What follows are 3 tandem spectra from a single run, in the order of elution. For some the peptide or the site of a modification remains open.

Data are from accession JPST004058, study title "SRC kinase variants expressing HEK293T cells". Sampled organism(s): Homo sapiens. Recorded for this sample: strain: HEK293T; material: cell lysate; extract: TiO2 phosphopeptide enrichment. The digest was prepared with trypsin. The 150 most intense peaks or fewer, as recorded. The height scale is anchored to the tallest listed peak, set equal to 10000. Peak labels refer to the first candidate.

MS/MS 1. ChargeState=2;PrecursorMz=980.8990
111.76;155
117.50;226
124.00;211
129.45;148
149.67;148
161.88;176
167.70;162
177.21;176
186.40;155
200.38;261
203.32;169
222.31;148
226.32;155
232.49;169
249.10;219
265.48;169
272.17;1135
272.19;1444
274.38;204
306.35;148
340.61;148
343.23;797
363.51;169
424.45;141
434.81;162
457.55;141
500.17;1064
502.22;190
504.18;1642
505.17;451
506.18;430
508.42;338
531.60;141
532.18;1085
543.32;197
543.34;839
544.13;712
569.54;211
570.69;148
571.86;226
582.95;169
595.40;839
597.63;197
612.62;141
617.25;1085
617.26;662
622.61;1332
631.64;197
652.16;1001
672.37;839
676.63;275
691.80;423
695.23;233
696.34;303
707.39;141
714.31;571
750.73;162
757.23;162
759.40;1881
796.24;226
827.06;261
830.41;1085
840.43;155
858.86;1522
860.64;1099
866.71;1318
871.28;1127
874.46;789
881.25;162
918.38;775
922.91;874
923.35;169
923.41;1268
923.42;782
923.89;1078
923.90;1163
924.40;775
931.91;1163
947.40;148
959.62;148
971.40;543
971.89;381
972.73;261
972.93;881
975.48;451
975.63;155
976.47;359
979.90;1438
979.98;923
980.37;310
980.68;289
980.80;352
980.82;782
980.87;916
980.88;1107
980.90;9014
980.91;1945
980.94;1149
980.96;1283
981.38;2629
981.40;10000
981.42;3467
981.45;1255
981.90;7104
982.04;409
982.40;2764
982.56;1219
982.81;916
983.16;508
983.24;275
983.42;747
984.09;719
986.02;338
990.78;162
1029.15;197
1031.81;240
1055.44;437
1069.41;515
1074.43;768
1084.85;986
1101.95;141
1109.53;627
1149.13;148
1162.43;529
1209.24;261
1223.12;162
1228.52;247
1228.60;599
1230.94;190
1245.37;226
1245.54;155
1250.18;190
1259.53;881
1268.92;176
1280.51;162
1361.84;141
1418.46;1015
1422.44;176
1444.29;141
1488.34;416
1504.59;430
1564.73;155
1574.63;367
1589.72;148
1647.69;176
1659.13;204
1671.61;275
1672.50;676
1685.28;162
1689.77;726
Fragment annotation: [(980.90, "parent++"), (759.40, "y7"), (504.18, "b4"), (931.91, "parent-H3PO4++"), (272.17, "y2"), (871.28, "b7"), (1418.46, "b12"), (672.37, "y6"), (617.26, "b5"), (975.48, "y9"), (971.89, "parent-H2O++"), (1671.61, "b15-H2O"), (543.32, "y5")]
Assignment: MNEEIS[+79.9663]SDSESESLAPR
Conf.: 50%
Could also be: MNEEISS[+79.9663]DSESESLAPR (confidence 40%); MNEEISSDS[+79.9663]ESESLAPR (confidence 5%)
Positional isomers that this scan does not fully resolve.

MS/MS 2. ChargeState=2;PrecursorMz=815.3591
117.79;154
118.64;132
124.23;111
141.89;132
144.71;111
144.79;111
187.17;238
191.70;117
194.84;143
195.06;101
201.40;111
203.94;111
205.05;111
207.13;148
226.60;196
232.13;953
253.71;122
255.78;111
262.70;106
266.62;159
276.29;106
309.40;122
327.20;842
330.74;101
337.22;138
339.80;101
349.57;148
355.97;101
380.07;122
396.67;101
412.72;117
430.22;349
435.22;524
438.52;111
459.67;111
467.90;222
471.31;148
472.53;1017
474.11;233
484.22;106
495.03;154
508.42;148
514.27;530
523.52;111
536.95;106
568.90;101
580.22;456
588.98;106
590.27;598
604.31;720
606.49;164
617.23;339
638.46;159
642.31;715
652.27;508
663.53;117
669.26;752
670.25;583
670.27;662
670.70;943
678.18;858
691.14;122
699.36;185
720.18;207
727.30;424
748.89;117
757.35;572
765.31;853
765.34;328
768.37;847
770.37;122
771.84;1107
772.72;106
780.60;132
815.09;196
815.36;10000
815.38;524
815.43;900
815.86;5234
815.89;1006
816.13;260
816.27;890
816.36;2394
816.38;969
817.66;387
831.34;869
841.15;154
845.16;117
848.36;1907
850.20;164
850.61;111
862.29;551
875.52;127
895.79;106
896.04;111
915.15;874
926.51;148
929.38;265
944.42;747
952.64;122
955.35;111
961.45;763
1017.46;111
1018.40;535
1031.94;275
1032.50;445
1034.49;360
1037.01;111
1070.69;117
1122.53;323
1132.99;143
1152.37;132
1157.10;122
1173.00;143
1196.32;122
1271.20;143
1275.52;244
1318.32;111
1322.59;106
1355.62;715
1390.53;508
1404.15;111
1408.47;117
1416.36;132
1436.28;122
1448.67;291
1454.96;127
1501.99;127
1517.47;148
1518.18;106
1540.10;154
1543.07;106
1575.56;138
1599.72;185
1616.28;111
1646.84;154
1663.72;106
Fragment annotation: [(815.36, "parent++"), (815.86, "parent++ 13C"), (848.36, "y7"), (771.84, "y13++"), (831.34, "y7-NH3"), (961.45, "y8"), (669.26, "b6"), (944.42, "y8-NH3"), (670.27, "b6 13C"), (590.27, "y5"), (580.22, "b5-H2O"), (1275.52, "y10")]
Assignment: SPGLY[+79.9663]AIEEGEQEK
Conf.: 90%
Could also be: none close

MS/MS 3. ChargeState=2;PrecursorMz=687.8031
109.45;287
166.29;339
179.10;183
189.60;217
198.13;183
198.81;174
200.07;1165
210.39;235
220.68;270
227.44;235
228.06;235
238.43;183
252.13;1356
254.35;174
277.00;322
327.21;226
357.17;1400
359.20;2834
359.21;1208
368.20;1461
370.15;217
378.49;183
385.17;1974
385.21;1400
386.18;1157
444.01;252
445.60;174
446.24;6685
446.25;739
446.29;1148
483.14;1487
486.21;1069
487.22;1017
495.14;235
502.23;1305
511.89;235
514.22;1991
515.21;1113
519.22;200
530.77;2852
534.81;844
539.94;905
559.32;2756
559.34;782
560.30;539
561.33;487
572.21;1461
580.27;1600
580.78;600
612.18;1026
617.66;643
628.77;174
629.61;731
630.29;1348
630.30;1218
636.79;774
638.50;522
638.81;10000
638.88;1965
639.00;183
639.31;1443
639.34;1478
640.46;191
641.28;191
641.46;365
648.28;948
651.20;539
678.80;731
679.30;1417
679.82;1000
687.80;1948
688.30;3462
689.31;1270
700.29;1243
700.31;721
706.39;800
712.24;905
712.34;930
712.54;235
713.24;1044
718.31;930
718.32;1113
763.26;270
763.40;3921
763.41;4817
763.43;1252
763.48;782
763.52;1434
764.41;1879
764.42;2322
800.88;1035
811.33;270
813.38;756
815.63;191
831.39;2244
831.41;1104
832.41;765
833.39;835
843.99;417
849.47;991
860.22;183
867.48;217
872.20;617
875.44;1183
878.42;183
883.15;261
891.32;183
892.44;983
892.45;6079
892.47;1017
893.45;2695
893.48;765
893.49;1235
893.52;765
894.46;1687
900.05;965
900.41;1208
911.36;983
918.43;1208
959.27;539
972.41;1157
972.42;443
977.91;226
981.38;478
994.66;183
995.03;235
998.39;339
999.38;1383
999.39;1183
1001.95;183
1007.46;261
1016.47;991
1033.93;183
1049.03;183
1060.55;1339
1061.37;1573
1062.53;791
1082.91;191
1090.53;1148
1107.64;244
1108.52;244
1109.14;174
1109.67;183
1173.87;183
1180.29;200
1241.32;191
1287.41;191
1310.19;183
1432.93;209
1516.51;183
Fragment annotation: [(638.81, "parent-H3PO4++"), (446.24, "y4"), (892.45, "y8"), (763.41, "y7"), (530.77, "y10-H3PO4++"), (359.20, "y3"), (559.32, "y5"), (893.45, "y8 13C"), (831.39, "b8-H3PO4"), (514.22, "b5-H3PO4"), (385.17, "b4-H3PO4"), (687.80, "parent++"), (483.14, "b4"), (639.31, "parent-H3PO4++ 13C"), (679.30, "parent-NH3++"), (385.21, "int LSPS"), (1060.55, "y10-H3PO4"), (918.43, "b9-H3PO4"), (875.44, "y8-NH3"), (612.18, "b5"), (911.36, "b8-H2O"), (718.31, "b7-H3PO4"), (706.39, "y6"), (678.80, "parent-H2O++"), (651.20, "b6-H2O"), (998.39, "b9-H2O")]
Assignment: SES[+79.9663]VEGFLSPSR
Conf.: 95%
Could also be: none close